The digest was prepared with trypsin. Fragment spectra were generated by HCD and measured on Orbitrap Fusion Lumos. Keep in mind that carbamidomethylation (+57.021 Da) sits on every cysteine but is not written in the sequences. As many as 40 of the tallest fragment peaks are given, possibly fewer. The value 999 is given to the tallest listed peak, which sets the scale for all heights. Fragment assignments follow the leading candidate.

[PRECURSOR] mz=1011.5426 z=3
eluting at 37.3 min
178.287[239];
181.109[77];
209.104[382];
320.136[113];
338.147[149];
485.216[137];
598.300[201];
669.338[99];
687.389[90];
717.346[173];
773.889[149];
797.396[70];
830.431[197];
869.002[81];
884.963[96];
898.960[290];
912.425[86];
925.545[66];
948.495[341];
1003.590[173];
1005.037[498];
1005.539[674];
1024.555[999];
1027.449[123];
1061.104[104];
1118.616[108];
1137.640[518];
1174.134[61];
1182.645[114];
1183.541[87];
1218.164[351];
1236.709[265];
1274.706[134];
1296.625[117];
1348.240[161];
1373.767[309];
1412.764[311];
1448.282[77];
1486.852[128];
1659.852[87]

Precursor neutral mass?
Mass (neutral) 3031.606 Da, computed as (m/z − 1.00728) × 3.

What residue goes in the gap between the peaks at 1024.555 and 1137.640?
Taking the difference yields 113.085, in agreement with leucine or isoleucine (L/I), residue mass 113.084.

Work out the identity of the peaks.
1024.555 [y10]; 1137.640 [y11 +L]; 1236.709 [y12 +V]; 1373.767 [y13 +H]; 687.389 [y13++]; 1486.852 [y14 +L]; 869.002 [y16++ +HL]; 925.545 [y17++ +I]; 1003.590 [y19++ +GV]; 1061.104 [y20++ +D]; 1118.616 [y21++ +D]; 1182.645 [y22++ +Q]; 1218.164 [y23++ +A]; 1274.706 [y24++ +L]; 1348.240 [y25++ +F]; 1412.764 [y26++ +E]; 1448.282 [y27++ +A]; 209.104 [b2 +HA]; 338.147 [b3 +E]; 485.216 [b4 +F]; 598.300 [b5 +L]; 669.338 [b6 +A]; 797.396 [b7 +Q]; 912.425 [b8 +D]; 1027.449 [b9 +D]; 1183.541 [b11 +GV]; 1296.625 [b12 +I]; 717.346 [b13++ +H]; 773.889 [b14++ +L]; 1659.852 [b15 +L]; 830.431 [b15++]; 898.960 [b16++ +H]; 948.495 [b17++ +V]; 1005.037 [b18++ +L]; 1174.134 [y22-NH3++]; 320.136 [b3-H2O]; 181.109 [a2]; 1005.539 [precursor-H2O+++]

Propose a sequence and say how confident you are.
* HAEFLAQDDGVIHLLHVLPGSASLSLHR	firm

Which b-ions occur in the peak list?
b2, b3, b4, b5, b6, b7, b8, b9, b11, b12, b13, b14, b15, b16, b17 and b18.

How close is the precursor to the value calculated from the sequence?
With a calculated m/z of 1011.5403, the error comes to +2.2 ppm.